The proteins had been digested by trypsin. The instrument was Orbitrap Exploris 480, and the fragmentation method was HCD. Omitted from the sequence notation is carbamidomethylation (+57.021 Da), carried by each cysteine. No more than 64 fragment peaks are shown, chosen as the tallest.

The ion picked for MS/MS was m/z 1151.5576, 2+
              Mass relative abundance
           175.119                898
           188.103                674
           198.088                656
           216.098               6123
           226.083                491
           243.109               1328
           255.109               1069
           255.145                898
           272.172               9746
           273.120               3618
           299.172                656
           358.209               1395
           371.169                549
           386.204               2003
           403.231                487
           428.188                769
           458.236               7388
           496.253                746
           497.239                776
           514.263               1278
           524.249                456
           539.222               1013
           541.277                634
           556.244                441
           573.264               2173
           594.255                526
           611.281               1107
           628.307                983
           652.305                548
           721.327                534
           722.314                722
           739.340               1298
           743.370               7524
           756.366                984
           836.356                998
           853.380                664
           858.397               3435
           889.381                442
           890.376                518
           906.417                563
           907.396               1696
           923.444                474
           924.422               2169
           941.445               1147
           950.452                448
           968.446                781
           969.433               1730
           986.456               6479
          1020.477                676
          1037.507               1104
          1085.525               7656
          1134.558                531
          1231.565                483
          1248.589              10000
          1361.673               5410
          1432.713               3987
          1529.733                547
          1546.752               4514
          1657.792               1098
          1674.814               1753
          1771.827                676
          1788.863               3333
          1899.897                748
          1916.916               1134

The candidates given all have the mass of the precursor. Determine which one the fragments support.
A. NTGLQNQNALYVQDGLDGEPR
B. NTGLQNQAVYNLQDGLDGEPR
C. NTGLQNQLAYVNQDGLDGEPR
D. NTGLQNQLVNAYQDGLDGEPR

Answer: A, NTGLQNQNALYVQDGLDGEPR. Ion matches (b and y): 22 for A, 17 for B, 17 for C and 17 for D.

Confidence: 99%
Fragment ions:
ion	m/z
y1+	175.12
y2+	272.17
y4+	458.24
y5+	573.26
y7+	743.37
y8+	858.40
y9+	986.46
y10+	1085.53
y11+	1248.59
y12+	1361.67
y13+	1432.71
y14+	1546.75
y15+	1674.81
y16+	1788.86
y17+	1916.92
b2+	216.10
b3+	273.12
b4+	386.20
b5+	514.26
b6+	628.31
b7+	756.37
b9+	941.45
y2-NH3+	255.15
y9-H2O+	968.45
y9-NH3+	969.43
y11-NH3+	1231.57
y14-NH3+	1529.73
y15-NH3+	1657.79
y16-NH3+	1771.83
y17-NH3+	1899.90
y17-NH3++	950.45
b2-H2O+	198.09
b3-H2O+	255.11
b5-H2O+	496.25
b5-NH3+	497.24
b6-NH3+	611.28
b7-NH3+	739.34
b8-NH3+	853.38
b9-NH3+	924.42
b10-NH3+	1037.51
a2+	188.10
a4+	358.21
int QN	243.11
int GLQ	299.17
int QNQ	371.17
int NQNA	428.19